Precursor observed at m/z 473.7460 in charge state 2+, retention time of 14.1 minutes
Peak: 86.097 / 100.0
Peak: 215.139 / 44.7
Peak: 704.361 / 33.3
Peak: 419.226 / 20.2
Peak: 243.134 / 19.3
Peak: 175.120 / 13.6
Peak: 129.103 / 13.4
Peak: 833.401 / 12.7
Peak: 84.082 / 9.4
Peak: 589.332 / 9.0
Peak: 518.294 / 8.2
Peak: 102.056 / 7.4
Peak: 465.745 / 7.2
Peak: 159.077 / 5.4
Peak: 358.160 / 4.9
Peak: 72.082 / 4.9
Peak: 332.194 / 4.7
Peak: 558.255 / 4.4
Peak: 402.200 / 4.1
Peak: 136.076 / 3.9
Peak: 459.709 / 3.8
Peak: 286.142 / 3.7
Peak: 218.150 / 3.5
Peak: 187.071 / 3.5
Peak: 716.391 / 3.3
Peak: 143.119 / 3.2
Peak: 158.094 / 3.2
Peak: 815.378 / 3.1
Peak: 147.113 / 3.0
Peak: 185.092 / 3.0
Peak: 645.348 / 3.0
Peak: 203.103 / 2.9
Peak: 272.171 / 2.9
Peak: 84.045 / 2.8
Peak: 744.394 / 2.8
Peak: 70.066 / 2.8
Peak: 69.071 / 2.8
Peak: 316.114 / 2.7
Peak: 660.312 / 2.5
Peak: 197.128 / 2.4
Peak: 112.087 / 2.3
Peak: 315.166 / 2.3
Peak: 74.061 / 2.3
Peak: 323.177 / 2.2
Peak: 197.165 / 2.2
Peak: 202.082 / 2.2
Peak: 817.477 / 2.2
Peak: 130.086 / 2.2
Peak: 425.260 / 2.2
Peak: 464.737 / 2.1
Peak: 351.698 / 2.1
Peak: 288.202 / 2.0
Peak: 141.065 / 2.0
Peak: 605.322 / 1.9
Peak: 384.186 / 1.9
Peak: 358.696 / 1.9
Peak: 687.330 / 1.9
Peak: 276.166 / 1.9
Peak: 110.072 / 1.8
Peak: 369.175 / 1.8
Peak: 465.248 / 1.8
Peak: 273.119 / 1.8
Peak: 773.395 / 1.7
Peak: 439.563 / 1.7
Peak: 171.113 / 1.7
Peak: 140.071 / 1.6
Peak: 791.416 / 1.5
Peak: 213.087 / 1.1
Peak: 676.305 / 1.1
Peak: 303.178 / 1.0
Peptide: IEDAVSNAK [almost certain]
Elemental formula: C39H67N11O16 | Theoretical neutral mass: 945.4767 Da
Fragment annotation:
86.10: immonium L/I
215.14: a(2)
704.36: y(7)
419.23: y(4)
243.13: b(2)
129.10: y(1)-H2O
833.40: y(8)
84.08: immonium K-NH3
589.33: y(6)
518.29: y(5)
102.06: immonium E
159.08: internal-DA-CO
358.16: b(3)
72.08: immonium V
332.19: y(3)
402.20: y(4)-NH3
286.14: internal-DAV
218.15: y(2)
187.07: internal-DA
143.12: internal-AV-CO
147.11: y(1)
84.05: immonium E-H2O
316.11: internal-EDA
315.17: y(3)-NH3
202.08: internal-SN
130.09: y(1)-NH3
464.74: prec-H2O++
687.33: y(7)-NH3
273.12: internal-SNA
171.11: internal-AV

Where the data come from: Sample origin: Frankia alni ACN14a. The sample: strain: ACN14a. The peptides come from proteins digested with trypsin. The instrument in this experiment was Q Exactive.